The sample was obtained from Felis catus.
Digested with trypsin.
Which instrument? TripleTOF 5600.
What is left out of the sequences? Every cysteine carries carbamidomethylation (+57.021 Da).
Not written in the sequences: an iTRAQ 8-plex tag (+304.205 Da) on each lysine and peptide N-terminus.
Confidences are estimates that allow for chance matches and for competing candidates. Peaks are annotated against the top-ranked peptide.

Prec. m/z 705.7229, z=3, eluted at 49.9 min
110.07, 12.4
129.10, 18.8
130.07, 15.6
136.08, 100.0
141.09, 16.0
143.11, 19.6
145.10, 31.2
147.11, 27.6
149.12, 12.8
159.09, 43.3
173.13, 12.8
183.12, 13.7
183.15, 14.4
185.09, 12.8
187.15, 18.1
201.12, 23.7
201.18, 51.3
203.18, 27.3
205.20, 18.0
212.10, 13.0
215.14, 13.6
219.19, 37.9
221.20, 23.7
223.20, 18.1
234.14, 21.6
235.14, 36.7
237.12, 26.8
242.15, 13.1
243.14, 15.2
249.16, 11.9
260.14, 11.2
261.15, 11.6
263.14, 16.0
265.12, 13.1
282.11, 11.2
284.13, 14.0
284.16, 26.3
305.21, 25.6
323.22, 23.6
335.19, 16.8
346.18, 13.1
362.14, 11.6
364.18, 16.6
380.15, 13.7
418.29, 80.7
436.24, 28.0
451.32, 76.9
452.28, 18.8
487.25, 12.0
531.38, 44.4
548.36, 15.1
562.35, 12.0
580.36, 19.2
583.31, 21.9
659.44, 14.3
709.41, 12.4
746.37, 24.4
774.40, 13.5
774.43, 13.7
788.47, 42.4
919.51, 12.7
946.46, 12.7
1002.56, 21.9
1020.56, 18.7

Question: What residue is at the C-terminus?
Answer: Lysine (K)

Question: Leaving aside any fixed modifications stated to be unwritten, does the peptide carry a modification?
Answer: No modification to report.

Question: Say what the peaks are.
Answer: 159.09 is W immonium; 305.21 is whole tag; 418.29 is b(1); 451.32 is y(1); 531.38 is b(2); 562.35 is y(2)-H2O; 580.36 is y(2); 659.44 is b(3); 709.41 is y(3); 788.47 is b(4); 919.51 is b(5); 1002.56 is b(6)-H2O; 1020.56 is b(6)

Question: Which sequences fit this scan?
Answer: LIQEMTVTWEEK
Confidence in the match: secure